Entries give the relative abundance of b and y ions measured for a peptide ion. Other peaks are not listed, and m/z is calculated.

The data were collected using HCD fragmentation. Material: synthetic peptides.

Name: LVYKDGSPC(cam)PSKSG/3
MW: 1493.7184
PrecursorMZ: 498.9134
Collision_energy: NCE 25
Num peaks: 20
163.071 3 y_2
213.160 33 b_2
238.129 14 y_5++
291.166 4 y_3
366.671 54 y_7++
376.223 2 b_3
378.198 3 y_4
382.203 3 b_7++
430.729 8 b_8++
475.251 94 y_5
510.745 6 b_9++
560.259 7 y_11++
635.282 8 y_6
641.790 100 y_12++
676.366 2 b_6
691.324 16 y_13++
732.334 7 y_7
763.398 25 b_7
991.415 4 y_10
1020.482 3 b_9

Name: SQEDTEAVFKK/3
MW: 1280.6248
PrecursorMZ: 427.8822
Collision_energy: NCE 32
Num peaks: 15
147.113 56 y_1
216.098 56 b_2
261.176 11 y_4++
275.208 63 y_2
296.694 11 y_5++
345.140 6 b_3
411.740 15 y_7++
422.276 100 y_3
460.167 10 b_4
521.345 52 y_4
561.215 12 b_5
592.382 90 y_5
721.424 33 y_6
822.472 26 y_7
937.499 6 y_8

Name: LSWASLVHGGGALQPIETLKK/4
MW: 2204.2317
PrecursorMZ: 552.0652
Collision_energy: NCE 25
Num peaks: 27
147.113 2 y_1
201.123 28 b_2
387.203 3 b_3
414.763 46 y_7++
458.240 2 b_4
483.612 2 y_14+++
489.340 4 y_4
533.277 4 b_11++
554.330 2 y_16+++
568.796 14 b_12++
583.340 12 y_17+++
607.019 29 y_18+++
618.382 13 y_5
625.338 5 b_13++
656.385 6 y_13++
669.046 60 y_19+++
689.367 4 b_14++
698.057 40 y_20+++
724.915 9 y_14++
731.466 5 y_6
774.449 6 y_15++
828.519 100 y_7
874.507 17 y_17++
910.025 20 y_18++
956.578 5 y_8
1136.585 12 b_12
1249.669 1 b_13

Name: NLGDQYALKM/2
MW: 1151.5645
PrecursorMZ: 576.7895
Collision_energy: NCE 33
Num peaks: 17
150.058 13 y_1
228.134 57 b_2
278.153 77 y_2
285.156 6 b_3
391.237 29 y_3
400.183 4 b_4
462.274 23 y_4
519.768 3 y_9++
528.241 2 b_5
625.338 15 y_5
691.305 2 b_6
753.396 11 y_6
762.342 2 b_7
868.423 11 y_7
875.426 1 b_8
925.445 100 y_8
1038.529 3 y_9

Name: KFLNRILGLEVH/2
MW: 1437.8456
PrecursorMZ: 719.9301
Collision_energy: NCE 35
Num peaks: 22
156.077 100 y_1
255.145 20 y_2
384.188 4 y_3
389.255 1 b_3
471.798 2 b_8++
528.340 3 b_9++
554.293 4 y_5
582.348 1 y_10++
592.861 10 b_10++
642.395 4 b_11++
655.883 1 y_11++
659.399 4 b_5
667.377 1 y_6
772.483 2 b_6
885.567 4 b_7
942.588 3 b_8
1050.605 2 y_9
1055.672 5 b_9
1163.690 3 y_10
1184.715 35 b_10
1283.783 10 b_11
1310.758 2 y_11

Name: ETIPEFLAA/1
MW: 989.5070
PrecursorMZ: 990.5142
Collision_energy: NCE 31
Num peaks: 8
161.092 7 y_2
231.098 8 b_2
344.182 6 b_3
421.245 16 y_4
441.234 4 b_4
647.340 100 y_6
717.345 20 b_6
760.424 9 y_7

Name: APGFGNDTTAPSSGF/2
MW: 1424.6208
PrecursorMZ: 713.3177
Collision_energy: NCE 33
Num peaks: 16
166.086 65 y_1
169.097 4 b_2
223.108 44 y_2
226.119 4 b_3
310.140 19 y_3
373.187 3 b_4
397.172 9 y_4
430.208 2 b_5
494.225 100 y_5
544.251 4 b_6
565.262 10 y_6
659.278 10 b_7
760.326 6 b_8
861.374 20 b_9
932.411 44 b_10
1116.496 2 b_12

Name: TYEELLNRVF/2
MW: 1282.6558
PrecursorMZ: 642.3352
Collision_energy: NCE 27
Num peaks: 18
166.086 8 y_1
265.118 48 b_2
265.155 6 y_2
394.161 18 b_3
421.256 7 y_3
510.261 28 b_8++
523.203 16 b_4
535.299 39 y_4
559.796 3 b_9++
591.811 2 y_9++
636.288 10 b_5
648.383 52 y_5
749.372 2 b_6
761.467 37 y_6
890.509 45 y_7
1019.552 100 y_8
1118.584 6 b_9
1182.615 2 y_9

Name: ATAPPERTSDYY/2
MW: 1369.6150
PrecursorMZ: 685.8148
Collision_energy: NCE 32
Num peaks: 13
173.092 7 b_2
182.081 19 y_1
341.182 1 b_4
345.145 8 y_2
515.727 13 y_8++
564.254 100 y_9++
804.352 6 y_6
933.395 5 y_7
1026.485 23 b_10
1030.448 86 y_8
1127.500 50 y_9
1189.548 4 b_11
1198.537 11 y_10

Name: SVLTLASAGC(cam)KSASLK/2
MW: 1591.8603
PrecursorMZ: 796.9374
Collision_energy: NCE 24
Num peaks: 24
147.113 33 y_1
187.108 19 b_2
260.197 11 y_2
300.192 18 b_3
347.229 8 y_3
401.239 30 b_4
418.266 7 y_4
505.298 11 y_5
514.324 9 b_5
585.361 14 b_6
596.821 19 y_12++
647.345 38 y_13++
703.887 71 y_14++
793.424 15 y_7
850.445 48 y_8
921.482 34 y_9
1008.514 86 y_10
1079.551 100 y_11
1175.609 7 b_12
1192.635 25 y_12
1293.683 27 y_13
1333.678 9 b_14
1406.767 10 y_14
1446.762 15 b_15

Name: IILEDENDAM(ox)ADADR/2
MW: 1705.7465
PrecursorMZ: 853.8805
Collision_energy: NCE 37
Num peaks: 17
175.119 49 y_1
227.175 100 b_2
290.146 6 y_2
340.259 8 b_3
361.183 66 y_3
469.302 2 b_4
476.210 17 y_4
547.247 25 y_5
694.282 12 y_6
765.320 18 y_7
880.346 9 y_8
994.389 10 y_9
1123.432 6 y_10
1238.459 10 y_11
1367.502 6 y_12
1417.615 13 b_13
1480.586 5 y_13

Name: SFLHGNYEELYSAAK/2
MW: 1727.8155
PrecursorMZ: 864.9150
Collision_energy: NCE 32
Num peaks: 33
147.113 45 y_1
218.150 57 y_2
235.108 58 b_2
289.187 32 y_3
348.192 6 b_3
376.219 66 y_4
474.714 4 b_8++
485.251 37 b_4
539.282 29 y_5
542.272 17 b_5
595.777 7 b_10++
652.366 18 y_6
656.315 15 b_6
677.309 2 b_11++
691.323 100 y_12++
720.825 2 b_12++
747.865 14 y_13++
781.409 13 y_7
819.378 13 b_7
821.399 3 y_14++
910.452 12 y_8
948.421 16 b_8
1073.515 12 y_9
1077.464 44 b_9
1187.558 14 y_10
1190.548 31 b_10
1244.579 68 y_11
1353.611 8 b_11
1381.638 21 y_12
1440.643 4 b_12
1494.722 5 y_13
1511.680 3 b_13
1582.717 3 b_14

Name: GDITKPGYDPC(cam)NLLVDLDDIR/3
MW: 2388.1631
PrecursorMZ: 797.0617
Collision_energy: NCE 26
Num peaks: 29
175.119 6 y_1
286.140 6 b_3
288.203 22 y_2
387.187 18 b_4
403.230 6 y_3
515.282 3 b_5
518.257 11 y_4
631.341 18 y_5
659.790 8 b_12++
716.332 36 b_13++
721.869 17 y_12++
746.368 63 y_6
772.874 10 b_14++
779.383 3 y_13++
822.409 3 b_15++
832.420 3 b_8
845.436 100 y_7
879.922 2 b_16++
937.951 24 y_16++
947.447 28 b_9
958.520 71 y_8
1001.999 5 y_17++
1052.523 6 y_18++
1071.604 12 y_9
1185.647 9 y_10
1204.530 6 b_11
1318.573 6 b_12
1345.678 2 y_11
1431.657 8 b_13

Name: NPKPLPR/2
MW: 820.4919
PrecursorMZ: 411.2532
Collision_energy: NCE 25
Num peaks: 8
212.103 5 b_2
272.172 2 y_2
305.705 25 y_5++
340.198 5 b_3
354.232 24 y_6++
385.256 2 y_3
482.309 100 y_4
610.404 11 y_5